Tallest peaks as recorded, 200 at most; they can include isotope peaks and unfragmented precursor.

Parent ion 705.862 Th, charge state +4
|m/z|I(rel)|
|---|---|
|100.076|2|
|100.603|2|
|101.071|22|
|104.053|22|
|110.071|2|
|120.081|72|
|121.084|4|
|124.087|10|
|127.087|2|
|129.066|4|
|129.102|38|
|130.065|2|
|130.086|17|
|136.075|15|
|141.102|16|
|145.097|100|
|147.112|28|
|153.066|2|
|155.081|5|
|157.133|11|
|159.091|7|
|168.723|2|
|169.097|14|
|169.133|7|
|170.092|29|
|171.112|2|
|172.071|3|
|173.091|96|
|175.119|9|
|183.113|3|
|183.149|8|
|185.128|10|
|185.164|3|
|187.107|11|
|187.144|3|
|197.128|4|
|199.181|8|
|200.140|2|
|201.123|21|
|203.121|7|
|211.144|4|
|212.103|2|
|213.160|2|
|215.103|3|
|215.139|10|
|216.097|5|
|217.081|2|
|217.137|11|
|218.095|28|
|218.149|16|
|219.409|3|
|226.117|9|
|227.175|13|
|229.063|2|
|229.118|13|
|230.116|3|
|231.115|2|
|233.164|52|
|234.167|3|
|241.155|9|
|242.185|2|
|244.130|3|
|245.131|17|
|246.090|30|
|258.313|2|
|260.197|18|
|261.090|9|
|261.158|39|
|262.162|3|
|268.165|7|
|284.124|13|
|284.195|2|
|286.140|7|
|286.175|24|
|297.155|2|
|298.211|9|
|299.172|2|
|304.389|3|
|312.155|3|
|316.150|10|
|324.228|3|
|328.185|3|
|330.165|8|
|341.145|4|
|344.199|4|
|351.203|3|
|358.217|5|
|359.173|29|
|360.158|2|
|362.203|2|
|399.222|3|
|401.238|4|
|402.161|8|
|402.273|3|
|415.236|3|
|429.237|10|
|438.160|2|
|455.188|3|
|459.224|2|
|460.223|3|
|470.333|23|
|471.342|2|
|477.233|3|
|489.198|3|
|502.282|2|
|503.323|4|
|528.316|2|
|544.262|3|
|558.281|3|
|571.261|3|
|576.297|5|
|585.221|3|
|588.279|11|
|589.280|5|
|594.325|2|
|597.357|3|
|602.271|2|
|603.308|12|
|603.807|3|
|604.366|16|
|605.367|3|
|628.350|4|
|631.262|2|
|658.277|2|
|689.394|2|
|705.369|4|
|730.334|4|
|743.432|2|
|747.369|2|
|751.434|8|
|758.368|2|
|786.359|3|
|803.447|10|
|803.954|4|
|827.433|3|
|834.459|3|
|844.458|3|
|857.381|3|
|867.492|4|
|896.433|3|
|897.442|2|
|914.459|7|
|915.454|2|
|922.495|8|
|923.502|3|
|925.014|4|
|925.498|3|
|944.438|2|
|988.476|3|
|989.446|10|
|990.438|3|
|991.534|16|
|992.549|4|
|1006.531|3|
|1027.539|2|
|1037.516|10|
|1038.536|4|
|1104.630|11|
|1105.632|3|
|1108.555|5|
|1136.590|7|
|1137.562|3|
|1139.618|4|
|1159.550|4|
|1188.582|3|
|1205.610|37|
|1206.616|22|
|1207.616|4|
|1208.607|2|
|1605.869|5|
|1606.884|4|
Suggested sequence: NMITGASQADVALIMVPADGNFTTAIAK (almost certain)
PTMs: none; Formula: C122H202N32O40S2; Monoisotopic mass: 2819.4198 Da; Intensity explained: 40%; Neutral mass: 2819.419 Da
Peaks accounted for: 147.112 y1 | 218.149 y2 | 402.273 y4 | 503.323 y5 | 604.366 y6 | 751.434 y7 | 922.495 y9 | 1037.516 y10 | 1108.555 y11 | 1205.610 y12 | 603.308 y12²⁺ | 246.090 b2 | 359.173 b3 | 460.223 b4 | 588.279 b6 | 989.446 b10 | 1159.550 b12 | 129.102 y1-H2O | 130.086 y1-NH3 | 200.140 y2-H2O | 201.123 y2-NH3 | 1188.582 y12-NH3 | 229.063 b2-NH3 | 571.261 b6-NH3 | 658.277 b7-NH3 | 857.381 b9-NH3 | 218.095 a2 | 216.097 internal-GAS | 268.165 internal-VPA | 284.124 internal-PAD | 284.195 internal-VAL | 286.140 internal-ADV | 286.175 internal-TAI | 298.211 internal-ALI | 341.145 internal-PADG | 344.199 internal-IMV | 358.217 internal-LIM | 399.222 internal-DVAL | 402.161 internal-SQAD | 455.188 internal-PADGN | 101.071 imm Q | 104.053 imm M | 120.081 imm F | 121.084 imm F 13C | 589.280 b6 13C | 603.807 y12²⁺ 13C | 605.367 y6 13C | 923.502 y9 13C | 1206.616 y12 13C | 1207.616 y12 13C2

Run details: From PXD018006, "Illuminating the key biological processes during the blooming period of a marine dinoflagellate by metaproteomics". Taxon: Prorocentrum donghaiense. The sample: material: cells (field phytoplankton); setting: coastal sea, dinoflagellate bloom area; extract: tryptic peptides, high-pH reversed-phase fraction. Digested with trypsin. The peptide ions were fragmented by HCD; the mass spectrometer was Q Exactive HF.